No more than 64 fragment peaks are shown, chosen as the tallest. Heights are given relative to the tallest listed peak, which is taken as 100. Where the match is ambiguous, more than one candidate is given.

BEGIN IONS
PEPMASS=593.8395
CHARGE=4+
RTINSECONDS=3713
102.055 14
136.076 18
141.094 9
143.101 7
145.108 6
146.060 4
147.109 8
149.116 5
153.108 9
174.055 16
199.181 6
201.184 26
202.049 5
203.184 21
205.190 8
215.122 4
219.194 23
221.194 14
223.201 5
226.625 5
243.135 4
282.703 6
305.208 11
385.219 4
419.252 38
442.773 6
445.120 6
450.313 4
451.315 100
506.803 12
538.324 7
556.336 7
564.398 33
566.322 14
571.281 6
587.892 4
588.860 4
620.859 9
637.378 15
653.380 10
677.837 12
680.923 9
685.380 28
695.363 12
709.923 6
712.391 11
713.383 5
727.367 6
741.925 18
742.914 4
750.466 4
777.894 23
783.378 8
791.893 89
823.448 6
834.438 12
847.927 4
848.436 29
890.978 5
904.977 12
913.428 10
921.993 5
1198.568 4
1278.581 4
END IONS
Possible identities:
* [iTRAQ8plex]-NFEW[Dioxidation]VADRVELLLK[iTRAQ8plex] - 0.90
Mods: an iTRAQ 8-plex tag on the N-terminus, dioxidation on W4 and an iTRAQ 8-plex tag on K14 | Theoretical neutral mass: 2371.3361 Da | Mass error: -3.0 ppm | Explained intensity: 51% | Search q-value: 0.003
Peak labels: imm(E) at 102.055 | EL internal at 243.135 | y(2)++ at 282.703 | cleaved tag at 305.208 | RVE internal at 385.219 | b(1) at 419.252 | y(1) at 451.315 | a(2) at 538.324 | y(2) at 564.398 | b(2) at 566.322 | y(7)++ at 587.892 | b(8)++ at 677.837 | y(9)++ at 680.923 | b(3) at 695.363 | b(9)++ at 727.367 | b(10)-NH3++ at 783.378 | b(10)++ at 791.893 | b(11)++ at 848.436 | b(12)++ at 904.977 | b(4) at 913.428 | b(7) at 1198.568

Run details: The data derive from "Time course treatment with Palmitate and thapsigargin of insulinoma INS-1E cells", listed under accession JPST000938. The biological material was derived from Rattus rattus. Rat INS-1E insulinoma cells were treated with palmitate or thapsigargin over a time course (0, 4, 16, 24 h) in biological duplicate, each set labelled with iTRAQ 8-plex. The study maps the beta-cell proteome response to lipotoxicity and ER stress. Proteins digested, iTRAQ 8-plex labelled, pooled, fractionated by liquid chromatography (fractions each run separately), analysed by LC-MS/MS on LTQ Orbitrap Velos. Experimental condition: material: INS-1E insulinoma cells; strain: INS-1E. Proteins were subjected to digestion with trypsin. Fragmentation by HCD; spectra measured on LTQ Orbitrap Velos.